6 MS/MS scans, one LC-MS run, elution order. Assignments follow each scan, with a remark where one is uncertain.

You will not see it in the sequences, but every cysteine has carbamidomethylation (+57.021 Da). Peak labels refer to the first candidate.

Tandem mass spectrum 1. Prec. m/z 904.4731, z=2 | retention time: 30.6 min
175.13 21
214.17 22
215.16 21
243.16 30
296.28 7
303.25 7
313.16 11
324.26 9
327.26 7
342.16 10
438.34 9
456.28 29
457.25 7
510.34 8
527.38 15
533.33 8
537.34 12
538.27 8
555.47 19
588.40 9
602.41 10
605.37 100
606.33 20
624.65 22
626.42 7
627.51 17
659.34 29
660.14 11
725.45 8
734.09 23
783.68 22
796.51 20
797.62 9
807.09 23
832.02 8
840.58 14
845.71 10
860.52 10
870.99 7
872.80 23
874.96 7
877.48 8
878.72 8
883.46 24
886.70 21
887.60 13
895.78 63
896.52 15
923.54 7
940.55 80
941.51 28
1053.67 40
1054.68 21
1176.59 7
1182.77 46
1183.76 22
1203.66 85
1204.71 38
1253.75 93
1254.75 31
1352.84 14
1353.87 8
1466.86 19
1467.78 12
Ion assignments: {"y(1)": 175.13, "b(2)": 243.16, "y(2)": 303.25, "b(3)-H2O": 324.26, "b(3)": 342.16, "b(4)-H2O": 438.34, "b(4)": 456.28, "b(4) M+1": 457.25, "a(5) or y(10)²⁺": 527.38, "b(5)-H2O": 537.34, "b(5)": 555.47, "y(5)": 602.41, "b(6)": 626.42, "y(12)²⁺": 627.51, "y(6)": 659.34, "y(6) M+1": 660.14, "y(14)²⁺": 734.09, "y(15)²⁺": 783.68, "y(7)": 796.51, "y(7) M+1": 797.62, "y(8)": 883.46, "precursor-H2O²⁺": 895.78, "y(9)-NH3": 923.54, "y(9)": 940.55, "y(9) M+1": 941.51, "y(10)": 1053.67, "y(10) M+1": 1054.68, "y(11)": 1182.77, "y(11) M+1": 1183.76, "y(12)": 1253.75, "y(12) M+1": 1254.75, "y(13)": 1352.84, "y(13) M+1": 1353.87, "y(14)": 1466.86, "y(14) M+1": 1467.78}
Top candidate: ELVNVAELGSHGNANKR (99%)
Monoisotopic mass: 1806.9337 Da; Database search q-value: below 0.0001; Residues whose order the peaks leave open: E1-L2, N13-N15

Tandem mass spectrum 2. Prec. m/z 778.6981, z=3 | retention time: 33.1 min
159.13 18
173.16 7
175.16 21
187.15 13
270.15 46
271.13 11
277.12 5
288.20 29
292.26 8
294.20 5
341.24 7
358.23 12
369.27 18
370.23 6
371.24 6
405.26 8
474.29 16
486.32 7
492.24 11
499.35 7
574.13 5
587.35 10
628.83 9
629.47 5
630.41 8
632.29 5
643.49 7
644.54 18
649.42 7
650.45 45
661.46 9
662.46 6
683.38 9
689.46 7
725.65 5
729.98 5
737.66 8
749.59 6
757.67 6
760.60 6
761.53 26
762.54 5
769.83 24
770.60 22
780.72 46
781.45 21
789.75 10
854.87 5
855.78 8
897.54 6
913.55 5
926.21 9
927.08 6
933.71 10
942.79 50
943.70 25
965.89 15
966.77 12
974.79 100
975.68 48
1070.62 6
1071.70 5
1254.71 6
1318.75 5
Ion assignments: {"a(2)": 159.13, "y(3)²⁺": 173.16, "y(1)": 175.16, "b(2)": 187.15, "b(3)-H2O": 270.15, "b(3)": 288.20, "b(4)-H2O": 369.27, "b(4)-H2O M+1": 370.23, "y(6)-H2O": 643.49, "y(19)³⁺": 650.45, "y(6)": 661.46, "b(14)²⁺ or y(20)³⁺": 683.38, "y(13)²⁺": 725.65, "y(7)-NH3": 781.45, "y(15)²⁺": 789.75, "y(17)²⁺": 897.54, "y(18)²⁺": 926.21, "y(19)²⁺": 974.79, "y(10)": 1070.62, "y(10) M+1": 1071.70, "y(12)": 1318.75}
Top candidate: SVTVPGSEGAMTM[Oxidation]TNGHSQTVAR (75%); else SVTVPGSEGAM[Oxidation]TMTNGHSQTVAR (20%)

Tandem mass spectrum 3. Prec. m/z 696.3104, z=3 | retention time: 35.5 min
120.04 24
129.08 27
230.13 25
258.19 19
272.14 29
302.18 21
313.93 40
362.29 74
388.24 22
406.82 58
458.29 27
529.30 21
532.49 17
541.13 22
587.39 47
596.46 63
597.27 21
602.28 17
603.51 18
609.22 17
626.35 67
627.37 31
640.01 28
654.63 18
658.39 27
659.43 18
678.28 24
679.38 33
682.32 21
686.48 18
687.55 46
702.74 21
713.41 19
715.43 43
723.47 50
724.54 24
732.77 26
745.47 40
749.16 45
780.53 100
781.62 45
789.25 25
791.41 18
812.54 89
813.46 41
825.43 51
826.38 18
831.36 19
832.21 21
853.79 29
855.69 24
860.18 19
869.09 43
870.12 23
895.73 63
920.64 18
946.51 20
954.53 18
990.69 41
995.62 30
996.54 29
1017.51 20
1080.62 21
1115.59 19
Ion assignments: {"y(2)": 272.14, "b(3)": 302.18, "y(8)²⁺": 406.82, "y(4)": 458.29, "y(5)": 587.39, "b(7)": 602.28, "y(6)": 658.39, "y(7)": 715.43, "y(8)": 812.54, "y(8) M+1": 813.46, "y(11)": 1115.59}
Top candidate: EGDATAGPDSADSTPGAESVPR (90%)
Monoisotopic mass: 2085.9087 Da; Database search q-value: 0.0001; Residues whose order the peaks leave open: E1-D3, A4-G7, P8-A11, D12-T14, S19-V20, P21-R22

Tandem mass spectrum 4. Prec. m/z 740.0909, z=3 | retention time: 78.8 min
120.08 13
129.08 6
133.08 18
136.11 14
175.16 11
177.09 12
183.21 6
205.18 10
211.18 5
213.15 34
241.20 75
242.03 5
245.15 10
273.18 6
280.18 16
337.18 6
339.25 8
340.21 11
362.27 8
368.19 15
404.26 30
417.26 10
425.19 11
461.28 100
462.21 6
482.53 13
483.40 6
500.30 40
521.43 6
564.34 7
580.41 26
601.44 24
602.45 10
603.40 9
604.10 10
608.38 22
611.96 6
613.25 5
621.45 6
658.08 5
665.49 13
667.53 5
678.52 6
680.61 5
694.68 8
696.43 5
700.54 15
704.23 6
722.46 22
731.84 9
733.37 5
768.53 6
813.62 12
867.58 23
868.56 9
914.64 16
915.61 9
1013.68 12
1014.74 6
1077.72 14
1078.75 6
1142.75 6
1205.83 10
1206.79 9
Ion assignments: {"y(1)": 175.16, "y(2)-NH3": 273.18, "y(5)": 601.44, "y(5) M+1": 602.45, "b(6)-H2O": 621.45, "y(12)-H2O²⁺": 667.53, "b(13)-H2O²⁺": 694.68, "y(6)": 700.54, "b(7)": 768.53, "y(7)": 813.62, "b(8)": 867.58, "b(8) M+1": 868.56, "y(8)": 914.64, "y(8) M+1": 915.61, "y(9)": 1013.68, "b(10)": 1077.72, "b(10) M+1": 1078.75, "b(11)": 1205.83, "b(11) M+1": 1206.79}
Top candidate: TANVRPEVPLQVTIVPLTDR (99%)
Monoisotopic mass: 2217.2481 Da; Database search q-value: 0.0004; Residues whose order the peaks leave open: T1-E7, P9-L10, P16-D19

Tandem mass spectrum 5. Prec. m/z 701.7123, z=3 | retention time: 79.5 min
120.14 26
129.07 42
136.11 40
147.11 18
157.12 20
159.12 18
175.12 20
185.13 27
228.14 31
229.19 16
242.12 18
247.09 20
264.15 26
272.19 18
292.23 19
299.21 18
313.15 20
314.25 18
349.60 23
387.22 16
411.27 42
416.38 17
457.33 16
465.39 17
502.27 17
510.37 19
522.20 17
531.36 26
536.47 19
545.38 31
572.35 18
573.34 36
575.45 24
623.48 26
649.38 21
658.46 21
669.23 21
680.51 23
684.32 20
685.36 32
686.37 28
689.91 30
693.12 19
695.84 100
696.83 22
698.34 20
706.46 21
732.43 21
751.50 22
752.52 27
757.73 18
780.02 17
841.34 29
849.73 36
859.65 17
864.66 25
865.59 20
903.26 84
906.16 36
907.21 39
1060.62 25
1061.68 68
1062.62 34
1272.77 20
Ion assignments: {"y(1)-H2O": 129.07, "imm. Y": 136.11, "y(1)": 147.11, "a(2)": 264.15, "b(2)": 292.23, "b(3)-H2O": 387.22, "y(3)": 411.27, "b(7)²⁺": 416.38, "b(4)-NH3": 502.27, "y(4)": 510.37, "b(5)-H2O": 572.35, "b(5)-NH3": 573.34, "y(5)": 623.48, "b(6)-H2O": 685.36, "precursor-H2O³⁺": 695.84, "y(6)": 751.50, "y(14)²⁺": 849.73, "y(7)": 864.66, "y(15)²⁺": 906.16}
Top candidate: QYINAIKDYELQLVTYK with an M+1 precursor (90%)
Monoisotopic mass: 2101.1096 Da; Residues whose order the peaks leave open: Q1-Y2, N4-K7, D8-E10, T15-Y16

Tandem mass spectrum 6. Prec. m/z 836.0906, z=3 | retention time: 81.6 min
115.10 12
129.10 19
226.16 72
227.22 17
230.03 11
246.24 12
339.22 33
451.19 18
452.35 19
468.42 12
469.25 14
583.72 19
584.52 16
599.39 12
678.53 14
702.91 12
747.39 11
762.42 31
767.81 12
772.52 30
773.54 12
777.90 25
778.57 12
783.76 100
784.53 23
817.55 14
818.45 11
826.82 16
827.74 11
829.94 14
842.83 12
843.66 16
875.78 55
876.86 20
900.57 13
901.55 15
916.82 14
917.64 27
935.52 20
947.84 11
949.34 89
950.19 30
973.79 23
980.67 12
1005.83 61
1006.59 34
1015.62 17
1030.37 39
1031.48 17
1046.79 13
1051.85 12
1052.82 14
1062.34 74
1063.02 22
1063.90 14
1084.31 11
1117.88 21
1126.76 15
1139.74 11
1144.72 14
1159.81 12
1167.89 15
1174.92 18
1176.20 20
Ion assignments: {"y(2)": 246.24, "y(12)³⁺ or a(5)": 469.25, "y(12)²⁺": 702.91, "y(13)²⁺": 767.81, "y(7)": 772.52, "y(7) M+1": 773.54, "y(20)³⁺": 783.76, "y(15)²⁺": 875.78, "y(8)": 900.57, "b(16)²⁺": 916.82, "y(16)²⁺": 949.34, "y(17)²⁺": 1005.83, "y(9)": 1015.62, "y(18)²⁺": 1062.34, "y(10)": 1144.72, "y(20)²⁺": 1174.92}
Top candidate: SAPQLLFSEEM[Oxidation]LEDKPNPFAVK (99%)
Monoisotopic mass: 2505.2461 Da; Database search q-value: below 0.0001; Residues whose order the peaks leave open: S1-A2, P3-Q4, S8-E9, M11-L12, N17-A20, V21-K22

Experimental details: The biological material was derived from Toxoplasma gondii. Protease: trypsin. Data acquired on Orbitrap Eclipse. MS2 resolution: low (0.5 m/z tolerance).